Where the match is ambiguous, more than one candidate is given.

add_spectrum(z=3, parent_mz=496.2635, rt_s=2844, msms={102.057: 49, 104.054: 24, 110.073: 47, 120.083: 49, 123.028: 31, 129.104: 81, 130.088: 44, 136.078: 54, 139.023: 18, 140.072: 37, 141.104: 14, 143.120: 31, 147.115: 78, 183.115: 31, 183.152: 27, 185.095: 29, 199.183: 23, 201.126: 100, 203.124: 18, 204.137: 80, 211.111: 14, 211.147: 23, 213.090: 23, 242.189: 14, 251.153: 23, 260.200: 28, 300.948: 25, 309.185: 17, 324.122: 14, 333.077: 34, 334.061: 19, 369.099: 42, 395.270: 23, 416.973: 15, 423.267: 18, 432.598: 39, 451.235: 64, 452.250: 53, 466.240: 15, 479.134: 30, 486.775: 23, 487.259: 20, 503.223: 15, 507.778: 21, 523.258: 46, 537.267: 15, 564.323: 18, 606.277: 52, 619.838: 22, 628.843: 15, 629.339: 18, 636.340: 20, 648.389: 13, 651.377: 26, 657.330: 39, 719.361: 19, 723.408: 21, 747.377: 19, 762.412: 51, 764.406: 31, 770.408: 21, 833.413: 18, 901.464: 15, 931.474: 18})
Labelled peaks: y1+ (147.115), y2+ (204.137), y4+ (466.240), y5+ (523.258), y6+ (636.340), y7+ (764.406), y8+ (901.464), y8++ (451.235), y9++ (507.778), y10++ (564.323), y11++ (628.843), y1-H2O+ (129.104), y1-NH3+ (130.088), y7-NH3+ (747.377), y11-H2O++ (619.838), b2-H2O+ (213.090), a1+ (102.057), imm. H (110.073), imm. F (120.083)
Peptide call: ETELIHQLGFDGK (confidence 99%)
Calculated monoisotopic mass: 1485.7464 Da
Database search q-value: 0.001
Precursor neutral mass: 1485.769 Da

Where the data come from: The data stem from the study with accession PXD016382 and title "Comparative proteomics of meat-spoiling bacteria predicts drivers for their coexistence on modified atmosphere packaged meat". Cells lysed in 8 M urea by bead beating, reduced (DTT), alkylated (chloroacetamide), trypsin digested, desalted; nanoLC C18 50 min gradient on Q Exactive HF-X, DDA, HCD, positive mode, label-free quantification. Sample details: material: bacterial cells; medium: meat simulation medium; time: exponential growth phase. The protease here was trypsin. Spectra from Q Exactive HF-X, fragmentation method HCD.